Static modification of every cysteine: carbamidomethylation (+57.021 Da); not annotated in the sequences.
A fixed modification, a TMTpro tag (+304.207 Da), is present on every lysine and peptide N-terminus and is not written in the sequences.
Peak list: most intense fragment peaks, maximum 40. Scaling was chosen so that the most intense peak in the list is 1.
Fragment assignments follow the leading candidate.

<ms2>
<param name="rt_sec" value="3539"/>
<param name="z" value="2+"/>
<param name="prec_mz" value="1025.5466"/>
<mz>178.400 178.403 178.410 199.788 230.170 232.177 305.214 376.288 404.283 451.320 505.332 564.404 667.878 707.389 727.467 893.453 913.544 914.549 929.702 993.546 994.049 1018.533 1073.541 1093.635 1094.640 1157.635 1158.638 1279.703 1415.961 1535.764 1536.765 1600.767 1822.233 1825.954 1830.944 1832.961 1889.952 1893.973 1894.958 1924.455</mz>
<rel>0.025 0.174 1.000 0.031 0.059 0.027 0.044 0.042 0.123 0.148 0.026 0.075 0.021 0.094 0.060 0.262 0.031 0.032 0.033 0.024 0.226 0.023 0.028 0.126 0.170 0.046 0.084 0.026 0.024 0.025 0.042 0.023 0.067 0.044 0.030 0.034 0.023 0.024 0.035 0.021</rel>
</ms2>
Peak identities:
m/z 451.320: y1 +K
m/z 564.404: y2 +L
m/z 727.467: y3 +Y
m/z 913.544: y4 +W
m/z 1157.635: y6 +PM[Oxidation]
m/z 404.283: b1 +V
m/z 505.332: b2 +T
m/z 707.389: b4 +SD
m/z 893.453: b6 +AD
m/z 1093.635: y6-CH4SO
m/z 1279.703: y8-CH4SO
m/z 1073.541: b8-CH4SO
m/z 1535.764: b11-CH4SO
m/z 376.288: a1
m/z 993.546: p-CH4SO 2+
m/z 305.214: intact tag
m/z 914.549: y4 M+1
m/z 1094.640: y6-CH4SO M+1
m/z 1536.765: b11-CH4SO M+1
First choice: VTSDADPM[Oxidation]WYLK (0.99)
Chemical formula: C81[13C]14H146N16[15N]4O27S | Calculated monoisotopic mass: 2049.0738 Da | Error: +2.4 ppm | Share of listed intensity explained: 41% | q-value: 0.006 | Protein match: DNA-directed RNA polymerase III subunit RPC2 (POLR3B, Q9NW08) | Location: 65-76 | Species: Homo sapiens | Order taken from the database: S3-D4, A5-D6, P7-M8

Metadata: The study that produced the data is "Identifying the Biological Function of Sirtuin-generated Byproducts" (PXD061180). Biological source: Homo sapiens. The proteins were cleaved with trypsin. The fragmentation method was HCD, and the measurements were made on Orbitrap Fusion Lumos.